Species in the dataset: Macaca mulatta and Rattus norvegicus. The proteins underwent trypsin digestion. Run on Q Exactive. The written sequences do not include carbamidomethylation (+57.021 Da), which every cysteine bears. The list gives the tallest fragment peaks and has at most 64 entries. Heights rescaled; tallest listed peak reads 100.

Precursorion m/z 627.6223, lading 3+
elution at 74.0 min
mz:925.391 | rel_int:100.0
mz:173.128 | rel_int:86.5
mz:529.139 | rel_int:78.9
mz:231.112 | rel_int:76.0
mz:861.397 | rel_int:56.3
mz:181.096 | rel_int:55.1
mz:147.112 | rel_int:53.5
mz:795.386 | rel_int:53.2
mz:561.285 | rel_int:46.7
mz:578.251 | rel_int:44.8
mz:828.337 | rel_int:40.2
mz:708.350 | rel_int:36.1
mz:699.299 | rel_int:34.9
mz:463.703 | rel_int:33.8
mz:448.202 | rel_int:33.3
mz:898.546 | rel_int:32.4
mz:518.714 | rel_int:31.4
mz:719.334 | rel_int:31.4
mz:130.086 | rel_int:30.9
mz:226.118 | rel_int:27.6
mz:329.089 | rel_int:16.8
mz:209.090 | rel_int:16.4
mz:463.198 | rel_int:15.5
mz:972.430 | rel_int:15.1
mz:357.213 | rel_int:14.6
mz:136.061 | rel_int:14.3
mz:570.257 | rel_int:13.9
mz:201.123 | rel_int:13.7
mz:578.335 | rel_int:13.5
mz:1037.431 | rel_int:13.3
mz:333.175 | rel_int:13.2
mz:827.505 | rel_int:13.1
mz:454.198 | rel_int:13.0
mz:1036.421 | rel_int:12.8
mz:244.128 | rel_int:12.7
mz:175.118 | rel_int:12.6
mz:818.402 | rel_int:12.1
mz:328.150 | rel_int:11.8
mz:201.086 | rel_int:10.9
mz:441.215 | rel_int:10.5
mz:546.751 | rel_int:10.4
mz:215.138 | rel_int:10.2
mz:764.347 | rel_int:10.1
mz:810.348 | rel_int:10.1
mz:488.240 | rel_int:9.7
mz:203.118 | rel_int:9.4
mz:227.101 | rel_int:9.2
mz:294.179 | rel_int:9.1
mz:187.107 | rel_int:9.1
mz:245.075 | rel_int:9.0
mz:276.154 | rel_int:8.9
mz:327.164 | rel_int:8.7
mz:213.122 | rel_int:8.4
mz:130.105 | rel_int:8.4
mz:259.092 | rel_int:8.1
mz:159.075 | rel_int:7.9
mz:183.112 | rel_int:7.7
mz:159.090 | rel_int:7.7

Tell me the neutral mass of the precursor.
A neutral mass of 1879.845 Da follows from (m/z − 1.00728) × 3.

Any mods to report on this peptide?
No.

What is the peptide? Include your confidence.
DKIEDENNQSFLDGEK 0.99

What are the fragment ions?
147.112 -> y1, 276.154 -> y2, 333.175 -> y3, 448.202 -> y4, 561.285 -> y5, 708.350 -> y6, 795.386 -> y7, 244.128 -> b2, 357.213 -> b3, 130.086 -> y1-NH3, 810.348 -> y14-H2O^2, 226.118 -> b2-H2O, 227.101 -> b2-NH3, 578.251 -> b10-H2O^2

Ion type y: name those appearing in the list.
y1, y2, y3, y4, y5, y6 and y7.

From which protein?
Torsin A interacting protein 2 (TOR1AIP2, F7CN35, Macaca mulatta), residues 84 to 99.

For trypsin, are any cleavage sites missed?
1; cleavage was missed after K2.

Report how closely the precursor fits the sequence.
Theoretical m/z = 627.6218, thus error = +0.8 ppm.